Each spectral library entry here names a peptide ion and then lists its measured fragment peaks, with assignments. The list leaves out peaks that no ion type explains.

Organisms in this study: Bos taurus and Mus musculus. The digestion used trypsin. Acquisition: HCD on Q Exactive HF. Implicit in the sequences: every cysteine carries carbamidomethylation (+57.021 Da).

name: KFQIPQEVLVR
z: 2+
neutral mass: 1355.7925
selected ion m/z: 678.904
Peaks
[120.081,6] <imm(F)>
[175.118,12] <y1>
[214.156,13] <int QI-CO>
[226.117,4] <int PQ>
[242.149,4] <int QI>
[258.158,6] <b2-H2O>
[276.133,13] <int FQ>
[276.170,6] <b2>
[355.159,3] <int PQE>
[386.218,8] <b3-H2O>
[387.200,3] <b3-NH3>
[389.214,4] <int FQI>
[404.226,8] <b3>
[420.748,4] <y7^2>
[454.228,5] <int PQEV>
[486.337,5] <y4>
[489.318,12] <a4>
[499.302,4] <b4-H2O>
[500.286,3] <b4-NH3>
[517.310,7] <b4>
[567.312,4] <int PQEVL>
[823.457,3] <y7-NH3>
[840.490,100] <y7>
[953.575,16] <y8>
[1064.602,4] <y9-NH3>
[1081.625,15] <y9>
[1228.698,14] <y10>
Posterior probability: 99%

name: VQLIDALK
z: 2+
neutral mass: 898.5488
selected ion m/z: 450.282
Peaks
[72.081,100] <imm(V)>
[84.045,3] <imm(Q-NH3)>
[84.081,7] <imm(K-NH3)>
[86.097,32] <imm(L/I)>
[101.071,2] <imm(Q)>
[129.102,14] <y1-H2O>
[130.086,9] <y1-NH3>
[147.113,23] <y1>
[187.071,2] <int DA>
[199.181,9] <int LI-CO>
[200.139,2] <a2>
[201.123,6] <int ID-CO>
[211.107,20] <b2-NH3>
[214.155,3] <int QL-CO>
[227.173,8] <int LI>
[228.134,39] <b2>
[229.118,5] <int ID>
[242.150,3] <int QL>
[260.196,15] <y2>
[300.155,22] <int IDA>
[331.233,19] <y3>
[342.202,15] <int LID>
[391.742,13] <y7-H2O^2>
[413.240,23] <int LIDA>
[446.261,22] <y4>
[559.342,16] <y5>
[672.425,24] <y6>
[783.457,6] <y7-NH3>
Posterior probability: 99%